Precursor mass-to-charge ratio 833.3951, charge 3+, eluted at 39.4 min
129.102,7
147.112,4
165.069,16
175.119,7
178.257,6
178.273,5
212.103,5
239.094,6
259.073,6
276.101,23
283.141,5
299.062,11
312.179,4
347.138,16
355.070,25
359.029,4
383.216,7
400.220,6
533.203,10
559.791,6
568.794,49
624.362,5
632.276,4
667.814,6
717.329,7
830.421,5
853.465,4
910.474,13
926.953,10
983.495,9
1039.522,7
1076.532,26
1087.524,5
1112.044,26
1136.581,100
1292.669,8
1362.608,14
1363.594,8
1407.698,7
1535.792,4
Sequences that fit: {"M[+15.9949]QAGEIGEMKDGVPEGTQLQAHR": 0.99}
Modifications: oxidation on M1; Chemical formula: C102H168N32O37S2; Precursor mass error: -2.2 ppm; Explained intensity: 74%; Backbone bonds with an ion: 15 of 22; Source protein: Y-box-binding protein 3 (Ybx3, Q9JKB3); Position in protein: 251-273; Organism: Mus musculus; Order taken from the database: M1-Q2, G4-E5, G7-M9, E15-G16, T17-Q18, L19-Q20
Peaks accounted for:
| m/z | ion |
|---|---|
| 175.119 | y(1) |
| 212.103 | b(2)-CH4SO |
| 259.073 | b(2)-NH3 |
| 276.101 | b(2) |
| 283.141 | b(3)-CH4SO |
| 312.179 | y(2) |
| 347.138 | b(3) |
| 383.216 | y(3) |
| 400.220 | internal KDGV |
| 533.203 | b(5) |
| 559.791 | y(10)-H2O(2+) |
| 568.794 | y(10)(2+) |
| 624.362 | y(5) |
| 632.276 | b(12)(2+) |
| 853.465 | y(7) |
| 926.953 | y(17)(2+) |
| 983.495 | y(18)(2+) |
| 1039.522 | y(9) |
| 1076.532 | y(20)(2+) |
| 1112.044 | y(21)(2+) |
| 1136.581 | y(10) |
| 1292.669 | y(12) |
| 1362.608 | b(13) |
| 1407.698 | y(13) |
| 1535.792 | y(14) |

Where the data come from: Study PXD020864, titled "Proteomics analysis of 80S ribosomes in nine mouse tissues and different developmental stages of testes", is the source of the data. Derived from Mus musculus. The proteins were cleaved with trypsin. Mass spectrometer Orbitrap Fusion Lumos, fragmentation HCD.